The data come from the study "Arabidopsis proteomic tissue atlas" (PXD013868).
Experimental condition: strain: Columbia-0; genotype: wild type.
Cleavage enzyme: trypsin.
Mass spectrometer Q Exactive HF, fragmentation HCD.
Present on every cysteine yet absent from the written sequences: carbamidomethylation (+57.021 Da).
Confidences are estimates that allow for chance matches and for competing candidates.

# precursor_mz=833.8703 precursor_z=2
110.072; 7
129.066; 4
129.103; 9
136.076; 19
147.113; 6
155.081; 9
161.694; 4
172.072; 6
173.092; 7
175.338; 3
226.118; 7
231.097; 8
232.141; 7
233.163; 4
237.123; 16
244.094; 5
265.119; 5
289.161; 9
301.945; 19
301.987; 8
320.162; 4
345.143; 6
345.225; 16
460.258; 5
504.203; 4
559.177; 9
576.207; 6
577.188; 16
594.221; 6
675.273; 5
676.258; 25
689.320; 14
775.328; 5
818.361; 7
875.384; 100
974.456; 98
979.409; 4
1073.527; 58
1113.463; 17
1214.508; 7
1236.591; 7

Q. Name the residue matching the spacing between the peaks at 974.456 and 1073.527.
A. For a gap of 99.071, the match is valine (V), with residue mass 99.068.

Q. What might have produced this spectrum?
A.
  GNSDGYVVGENDDLGR - 99%

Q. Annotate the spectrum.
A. Imm-Y (136.076), b2 (172.072), y2 (232.141), int(EN) (244.094), int(GYV) (320.162), y3 (345.225), y4 (460.258), b6-H2O (576.207), b6-NH3 (577.188), b6 (594.221), b7-H2O (675.273), b7-NH3 (676.258), y6 (689.320), b8-NH3 (775.328), y7 (818.361), y8 (875.384), y9 (974.456), y10 (1073.527), y11 (1236.591)

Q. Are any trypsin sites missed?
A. No.

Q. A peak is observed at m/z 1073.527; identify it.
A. Peak at m/z 1073.527, assigned y10: the last 10 residues (VVGENDDLGR), charge 1+.

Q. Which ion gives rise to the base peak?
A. The peak at m/z 875.384 is y8: the last 8 residues (GENDDLGR), charge 1+.